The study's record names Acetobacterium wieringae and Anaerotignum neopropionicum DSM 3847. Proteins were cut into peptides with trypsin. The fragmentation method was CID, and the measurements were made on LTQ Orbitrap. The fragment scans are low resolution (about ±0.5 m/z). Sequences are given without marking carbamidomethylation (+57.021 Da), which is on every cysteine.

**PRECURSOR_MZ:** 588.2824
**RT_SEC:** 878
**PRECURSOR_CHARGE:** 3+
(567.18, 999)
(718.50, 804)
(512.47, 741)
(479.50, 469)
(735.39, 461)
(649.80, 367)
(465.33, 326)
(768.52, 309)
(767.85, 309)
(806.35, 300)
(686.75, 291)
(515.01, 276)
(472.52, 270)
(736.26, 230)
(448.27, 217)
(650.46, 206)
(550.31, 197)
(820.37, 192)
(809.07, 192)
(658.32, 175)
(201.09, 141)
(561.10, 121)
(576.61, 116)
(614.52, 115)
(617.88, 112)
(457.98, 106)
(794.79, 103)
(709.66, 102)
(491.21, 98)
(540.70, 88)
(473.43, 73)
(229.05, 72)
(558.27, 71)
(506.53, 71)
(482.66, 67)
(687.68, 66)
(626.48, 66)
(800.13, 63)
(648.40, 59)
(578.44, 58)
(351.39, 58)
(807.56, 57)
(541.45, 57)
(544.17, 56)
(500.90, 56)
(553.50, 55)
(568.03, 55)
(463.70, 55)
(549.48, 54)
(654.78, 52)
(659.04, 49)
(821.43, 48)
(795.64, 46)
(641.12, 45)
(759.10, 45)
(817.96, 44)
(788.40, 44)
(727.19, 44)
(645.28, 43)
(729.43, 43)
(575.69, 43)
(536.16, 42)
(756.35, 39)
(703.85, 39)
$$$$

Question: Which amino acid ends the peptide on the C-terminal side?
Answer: Lysine [K].

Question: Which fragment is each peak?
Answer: 448.27 -> y4 | 648.40 -> y6 | 735.39 -> y7 | 806.35 -> y8 | 472.52 -> y9 2+ | 540.70 -> y10 2+ | 614.52 -> y11 2+ | 649.80 -> y12 2+ | 718.50 -> y13 2+ | 767.85 -> y14 2+ | 512.47 -> y14 3+ | 229.05 -> b2 | 465.33 -> b4 | 820.37 -> b7 | 515.01 -> b9 2+ | 558.27 -> b10 2+ | 658.32 -> b12 2+ | 686.75 -> b13 2+ | 809.07 -> b15 2+ | 788.40 -> y8-H2O | 201.09 -> a2 | 479.50 -> b8 2+ or y13 3+ | 736.26 -> y7 13C | 821.43 -> b7 13C

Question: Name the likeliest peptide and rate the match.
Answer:
* DIVHAM[+15.9949]HHASAEGPFK (confidence 99%)

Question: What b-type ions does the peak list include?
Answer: b2, b4, b7, b9, b10, b12, b13 and b15.